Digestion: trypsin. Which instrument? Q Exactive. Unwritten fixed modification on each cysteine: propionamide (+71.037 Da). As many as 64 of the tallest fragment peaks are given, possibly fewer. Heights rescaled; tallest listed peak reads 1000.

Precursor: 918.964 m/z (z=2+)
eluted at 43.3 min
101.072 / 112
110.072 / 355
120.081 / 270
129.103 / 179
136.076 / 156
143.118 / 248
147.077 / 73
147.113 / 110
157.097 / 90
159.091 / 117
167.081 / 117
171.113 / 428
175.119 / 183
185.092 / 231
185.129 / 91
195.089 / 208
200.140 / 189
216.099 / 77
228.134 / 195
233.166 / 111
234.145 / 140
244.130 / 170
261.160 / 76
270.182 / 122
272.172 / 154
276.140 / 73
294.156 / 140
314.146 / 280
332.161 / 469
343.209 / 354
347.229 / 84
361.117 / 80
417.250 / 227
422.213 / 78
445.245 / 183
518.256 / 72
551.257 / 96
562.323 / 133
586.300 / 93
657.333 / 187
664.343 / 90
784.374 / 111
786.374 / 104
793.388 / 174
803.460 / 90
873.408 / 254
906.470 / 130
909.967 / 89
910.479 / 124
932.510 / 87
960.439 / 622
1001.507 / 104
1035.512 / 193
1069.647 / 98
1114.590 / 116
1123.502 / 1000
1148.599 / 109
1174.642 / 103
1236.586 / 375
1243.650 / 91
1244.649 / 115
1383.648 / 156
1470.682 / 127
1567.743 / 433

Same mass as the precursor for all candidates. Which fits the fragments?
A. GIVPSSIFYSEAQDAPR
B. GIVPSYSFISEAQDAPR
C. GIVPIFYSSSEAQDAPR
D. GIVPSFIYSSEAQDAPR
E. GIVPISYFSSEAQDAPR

D. b and y ions with a match: 13 for A, 13 for B, 13 for C, 16 for D and 13 for E.

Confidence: 99%
Labelled peaks: 101.07 = imm(Q), 120.08 = imm(F), 136.08 = imm(Y), 143.12 = a2+, 157.10 = internal PS-CO, 167.08 = internal PS-H2O, 171.11 = b2+, 175.12 = y1+, 185.09 = internal PS, 233.17 = internal FI-CO, 261.16 = internal FI, 270.18 = b3+, 272.17 = y2+, 332.16 = internal PSF, 343.21 = y3+, 445.25 = internal PSFI, 586.30 = y5+, 657.33 = y6+, 784.37 = y14++, 786.37 = y7+, 873.41 = y8+, 960.44 = y9+, 1123.50 = y10+, 1236.59 = y11+, 1383.65 = y12+, 1470.68 = y13+, 1567.74 = y14+